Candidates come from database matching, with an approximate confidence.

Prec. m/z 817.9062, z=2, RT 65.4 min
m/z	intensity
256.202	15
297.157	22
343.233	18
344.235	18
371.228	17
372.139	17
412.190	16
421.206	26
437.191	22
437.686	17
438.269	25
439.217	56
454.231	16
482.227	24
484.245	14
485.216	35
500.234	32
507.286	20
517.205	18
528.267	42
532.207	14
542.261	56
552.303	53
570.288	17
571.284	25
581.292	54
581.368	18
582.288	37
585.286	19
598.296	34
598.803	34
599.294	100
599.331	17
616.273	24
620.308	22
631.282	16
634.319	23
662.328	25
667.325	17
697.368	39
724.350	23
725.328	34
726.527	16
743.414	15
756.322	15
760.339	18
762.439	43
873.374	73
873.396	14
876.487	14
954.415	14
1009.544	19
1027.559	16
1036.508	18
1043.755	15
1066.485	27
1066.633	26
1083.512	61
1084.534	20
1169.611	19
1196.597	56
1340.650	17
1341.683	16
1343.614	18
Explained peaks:
439.217  y4
552.303  y5
762.439  y7
876.487  y8
1036.508  y9
500.234  b4
873.374  b7
1083.512  b9
1196.597  b10
1340.650  b12
421.206  y4-H2O
482.227  b4-H2O
581.292  b5-H2O
1066.485  b9-NH3
371.228  int(IISG)
438.269  int(NPII)
485.216  int(C(cam)NPI)
517.205  int(EQVC(cam))
581.368  int(PIISGL)
Proposed peptide: ELEQVC(cam)NPIISGLY
Estimated confidence: almost certain, 99%
Formula: C72H115N17O24S
Monoisotopic mass: 1633.8022 Da
Explained intensity: 39%
Bonds covered: 7 of 13
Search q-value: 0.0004
Protein match: Heat shock 70 kDa protein 1A (HSPA1A, P0DMV8)
Protein positions: 598-611
Species: Homo sapiens
Measured neutral mass: 1633.798 Da
Peptide ends: one end was not made by the enzyme
Order not shown by the fragments: E1-Q4, P8-I9, S11-G12, L13-Y14

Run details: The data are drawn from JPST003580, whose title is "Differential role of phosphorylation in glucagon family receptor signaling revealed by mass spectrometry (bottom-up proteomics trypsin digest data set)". The biological source of the sample is Homo sapiens. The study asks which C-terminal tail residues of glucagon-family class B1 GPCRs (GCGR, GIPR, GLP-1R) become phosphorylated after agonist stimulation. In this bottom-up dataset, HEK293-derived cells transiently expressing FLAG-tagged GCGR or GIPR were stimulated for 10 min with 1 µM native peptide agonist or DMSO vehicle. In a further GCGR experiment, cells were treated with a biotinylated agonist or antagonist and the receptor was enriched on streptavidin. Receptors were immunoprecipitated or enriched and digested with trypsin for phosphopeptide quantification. Proteolytic enzyme: trypsin.